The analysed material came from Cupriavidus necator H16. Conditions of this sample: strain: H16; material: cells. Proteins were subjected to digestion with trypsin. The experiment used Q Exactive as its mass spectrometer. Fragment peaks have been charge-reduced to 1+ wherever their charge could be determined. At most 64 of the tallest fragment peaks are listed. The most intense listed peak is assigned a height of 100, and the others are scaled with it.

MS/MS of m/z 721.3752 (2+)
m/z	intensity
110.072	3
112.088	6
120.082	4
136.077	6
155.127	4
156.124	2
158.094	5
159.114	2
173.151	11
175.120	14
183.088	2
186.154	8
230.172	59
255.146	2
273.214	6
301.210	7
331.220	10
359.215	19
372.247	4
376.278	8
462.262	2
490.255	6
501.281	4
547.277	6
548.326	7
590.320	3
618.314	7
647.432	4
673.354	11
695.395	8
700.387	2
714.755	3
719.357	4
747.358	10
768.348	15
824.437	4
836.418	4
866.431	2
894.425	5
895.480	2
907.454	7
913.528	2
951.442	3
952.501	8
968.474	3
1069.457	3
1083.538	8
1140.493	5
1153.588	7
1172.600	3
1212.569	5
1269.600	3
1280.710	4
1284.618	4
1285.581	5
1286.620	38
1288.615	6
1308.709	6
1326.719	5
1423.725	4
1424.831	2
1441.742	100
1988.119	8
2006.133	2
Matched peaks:
548.326 y3
695.395 y4
824.437 y5
895.480 y6
952.501 y7
1083.538 y8
359.215 b1
490.255 b2
547.277 b3
618.314 b4
747.358 b5
894.425 b6
951.442 b7
1308.709 b8
331.220 a1
462.262 a2
590.320 a4
866.431 a6
1280.710 a8
1441.742 p
120.082 imm(F)
230.172 whole tag
First choice: [TMT6plex]-EMGAEFGK[TMT6plex]D - very strong
Mass error: +2.3 ppm | Matched intensity: 53% | Bond coverage: 8 of 8 | Observed mass: 1440.736 Da | Order not fixed by the main ion series: none